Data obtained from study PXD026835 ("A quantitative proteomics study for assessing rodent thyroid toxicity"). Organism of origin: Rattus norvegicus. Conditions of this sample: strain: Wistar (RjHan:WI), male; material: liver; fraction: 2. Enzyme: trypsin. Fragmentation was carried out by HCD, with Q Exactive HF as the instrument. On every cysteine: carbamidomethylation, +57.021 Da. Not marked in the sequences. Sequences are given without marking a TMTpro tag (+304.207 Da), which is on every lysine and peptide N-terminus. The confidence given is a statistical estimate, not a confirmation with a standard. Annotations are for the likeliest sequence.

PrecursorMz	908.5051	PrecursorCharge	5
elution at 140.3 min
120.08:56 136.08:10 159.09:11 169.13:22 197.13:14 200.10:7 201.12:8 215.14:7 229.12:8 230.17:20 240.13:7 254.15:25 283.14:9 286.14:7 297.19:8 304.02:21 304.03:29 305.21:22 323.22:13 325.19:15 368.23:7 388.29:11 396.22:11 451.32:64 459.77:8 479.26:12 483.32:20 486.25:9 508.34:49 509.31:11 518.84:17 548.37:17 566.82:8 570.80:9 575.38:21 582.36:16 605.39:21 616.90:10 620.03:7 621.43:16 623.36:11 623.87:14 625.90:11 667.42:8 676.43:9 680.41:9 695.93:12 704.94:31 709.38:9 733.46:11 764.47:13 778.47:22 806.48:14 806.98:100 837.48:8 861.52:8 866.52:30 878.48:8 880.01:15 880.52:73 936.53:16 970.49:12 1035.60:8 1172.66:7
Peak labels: b10(2+) 806.98, b11(2+) 880.52, y1 451.32, Imm-F 120.08, y2 508.34, b8(2+) 704.94, int PVG 254.15, int PV-28 169.13, cleaved tag 305.21, b9(2+) 778.47, b5(2+) 575.38, b3(2+) 483.32, b4(2+) 518.84, y3 621.43, y6 936.53, int PVGA 325.19, int PV 197.13, b8-18(2+) 695.93, b6(2+) 625.90, int PVGAA 396.22, b6-18(2+) 616.90, b7(2+) 676.43, y7 1035.60, b7-18(2+) 667.42, y14(2+) 878.48, int LD-28 201.12, int LD 229.12, y8 1172.66, int EVG 286.14, int LT 215.14, int AQ 200.10
Top hit: KLDALTTGFGFPVGAATLADEVGIDVAQHVAEDLGK (90%)
Modified residues: only the fixed ones; Elemental formula: C186[13C]21H332N44[15N]6O62; Theoretical neutral mass: 4537.4890 Da; Precursor mass error: +0.0 ppm; Share of listed intensity explained: 63%; Bonds covered: 16 of 35; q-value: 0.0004; Source protein: Trifunctional enzyme subunit alpha, mitochondrial (Hadha, Q64428); Protein's organism: Rattus norvegicus; Observed mass: 4537.489 Da